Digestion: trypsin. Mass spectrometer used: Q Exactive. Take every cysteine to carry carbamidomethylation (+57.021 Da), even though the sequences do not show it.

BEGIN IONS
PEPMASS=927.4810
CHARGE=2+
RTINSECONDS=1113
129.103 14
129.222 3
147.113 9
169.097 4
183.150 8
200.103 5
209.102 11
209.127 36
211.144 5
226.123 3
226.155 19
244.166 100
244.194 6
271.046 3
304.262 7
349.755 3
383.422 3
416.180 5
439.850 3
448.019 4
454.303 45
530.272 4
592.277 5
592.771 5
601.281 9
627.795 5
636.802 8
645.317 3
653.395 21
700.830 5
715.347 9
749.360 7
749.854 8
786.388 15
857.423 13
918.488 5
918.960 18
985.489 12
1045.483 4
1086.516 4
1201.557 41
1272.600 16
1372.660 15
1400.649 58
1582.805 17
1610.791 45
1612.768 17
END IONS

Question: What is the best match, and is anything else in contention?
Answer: RGSSAAGQAAQTDAQPLPK - 0.99

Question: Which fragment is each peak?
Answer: 129.103 [y_1-H2O]; 147.113 [y_1]; 183.150 [int(PL-CO)]; 200.103 [int(QA)]; 211.144 [int(PL)]; 226.155 [y_2-H2O]; 244.166 [y_2]; 416.180 [int(AQTD)]; 454.303 [y_4]; 530.272 [b_6]; 592.277 [b_13-H2O 2+]; 592.771 [b_13-NH3 2+]; 601.281 [b_13 2+]; 627.795 [b_14-H2O 2+]; 636.802 [b_14 2+]; 653.395 [y_6]; 700.830 [b_15 2+]; 715.347 [b_8]; 749.360 [b_16 2+]; 786.388 [b_9]; 857.423 [b_10]; 918.960 [parent-NH3 2+]; 985.489 [b_11]; 1086.516 [b_12]; 1201.557 [b_13]; 1272.600 [b_14]; 1372.660 [a_15]; 1400.649 [b_15]; 1610.791 [b_17]

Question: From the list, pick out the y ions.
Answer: y1, y2, y4 and y6.

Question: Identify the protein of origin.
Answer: Rhoptry neck protein RON5 (TGGT1_311470, S7W8Q7), residues 1299 to 1317.

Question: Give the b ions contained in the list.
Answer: b6, b8, b9, b10, b11, b12, b13, b14, b15, b16 and b17.